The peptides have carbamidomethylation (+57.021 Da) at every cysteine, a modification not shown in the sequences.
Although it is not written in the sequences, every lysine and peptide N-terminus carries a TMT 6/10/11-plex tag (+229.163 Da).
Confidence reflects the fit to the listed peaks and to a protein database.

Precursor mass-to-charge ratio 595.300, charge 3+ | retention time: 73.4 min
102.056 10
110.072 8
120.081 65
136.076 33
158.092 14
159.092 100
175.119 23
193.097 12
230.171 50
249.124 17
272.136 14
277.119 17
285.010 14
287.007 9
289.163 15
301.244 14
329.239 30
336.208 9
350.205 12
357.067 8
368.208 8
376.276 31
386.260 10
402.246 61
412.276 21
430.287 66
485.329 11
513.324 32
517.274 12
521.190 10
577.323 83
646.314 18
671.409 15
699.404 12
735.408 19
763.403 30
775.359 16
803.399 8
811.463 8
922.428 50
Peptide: VTM(ox)WVFEEDIGGR 90%
Elemental formula: C77[13C]4H123N18[15N]O24S; Calculated monoisotopic mass: 1782.8814 Da; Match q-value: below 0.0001; Taxon: Mus musculus
Ions assigned:
immonium E	102.056
immonium F	120.081
y(1)-NH3+	158.092
immonium W	159.092
y(1)+	175.119
cleaved tag	230.171
int(FE-CO)	249.124
y(3)-NH3+	272.136
int(FE)	277.119
y(3)+	289.163
a(1)+	301.244
b(1)+	329.239
y(4)+	402.246
b(2)-H2O+	412.276
b(2)+	430.287
b(3)-CH4SO+	513.324
y(5)+	517.274
int(FEED)	521.190
b(3)+	577.323
y(6)+	646.314
b(4)-CH4SO+	699.404
a(4)+	735.408
b(4)+	763.403
y(7)+	775.359
y(8)+	922.428

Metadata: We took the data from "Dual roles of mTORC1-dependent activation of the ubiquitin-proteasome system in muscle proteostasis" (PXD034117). The sample comes from Mus musculus. Sample conditions: material: skeletal muscle. Enzyme used for proteolysis: trypsin. The peptides were measured on Q Exactive HF.